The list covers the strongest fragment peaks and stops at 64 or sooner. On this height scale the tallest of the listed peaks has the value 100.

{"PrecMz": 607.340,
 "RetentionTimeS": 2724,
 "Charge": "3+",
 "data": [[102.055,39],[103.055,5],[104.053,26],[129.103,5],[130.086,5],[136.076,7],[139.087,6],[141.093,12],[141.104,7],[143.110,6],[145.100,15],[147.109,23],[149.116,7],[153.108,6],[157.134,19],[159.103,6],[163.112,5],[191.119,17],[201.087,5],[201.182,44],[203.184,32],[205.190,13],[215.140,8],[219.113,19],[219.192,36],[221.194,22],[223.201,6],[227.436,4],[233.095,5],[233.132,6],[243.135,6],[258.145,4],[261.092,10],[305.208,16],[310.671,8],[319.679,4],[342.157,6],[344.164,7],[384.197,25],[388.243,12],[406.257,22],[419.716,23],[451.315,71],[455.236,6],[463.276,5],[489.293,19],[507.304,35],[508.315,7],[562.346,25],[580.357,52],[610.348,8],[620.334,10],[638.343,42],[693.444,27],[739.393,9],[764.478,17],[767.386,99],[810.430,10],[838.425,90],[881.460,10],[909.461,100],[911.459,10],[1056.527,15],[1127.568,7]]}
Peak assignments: y1 at 451.32; y2 at 580.36; y3 at 693.44; y4 at 764.48; b1 at 406.26; b2 at 507.30; b3 at 638.34; b4 at 767.39; b5 at 838.43; b6 at 909.46; b7 at 1056.53; b8 at 1127.57; y2-H2O at 562.35; b2-H2O at 489.29; b3-H2O at 620.33; a3 at 610.35; a4 at 739.39; a5 at 810.43; a6 at 881.46; int(EA) at 201.09; int(AF) at 219.11; int(TM) at 233.10; int(LE) at 243.14; Imm-E at 102.06; Imm-M at 104.05; whole tag at 305.21
Candidate: [iTRAQ8plex]-TTMEAAFALEK[iTRAQ8plex] - 99%
PTMs: an iTRAQ 8-plex tag on the N-terminus and an iTRAQ 8-plex tag on K11
Formula: C67[13C]14H134N18[15N]2O24S
Monoisotopic mass: 1819.0011 Da
Share of listed intensity explained: 64%
Bond coverage: 10 of 10
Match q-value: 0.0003
Source protein: F-box protein 22 (FBXO22, A0A8C2QY18)
Protein's organism: Capra hircus
Neutral mass: 1818.998 Da

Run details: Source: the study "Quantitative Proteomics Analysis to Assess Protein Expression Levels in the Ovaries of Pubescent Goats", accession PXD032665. The material is from Capra hircus. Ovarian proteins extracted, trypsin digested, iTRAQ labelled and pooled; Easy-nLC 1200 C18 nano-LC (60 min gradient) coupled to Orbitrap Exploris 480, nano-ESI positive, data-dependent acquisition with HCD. Conditions of this sample: strain: Anhui white goat; material: ovary; itraq mix: prepubertal and pubertal ovaries. Digested with trypsin.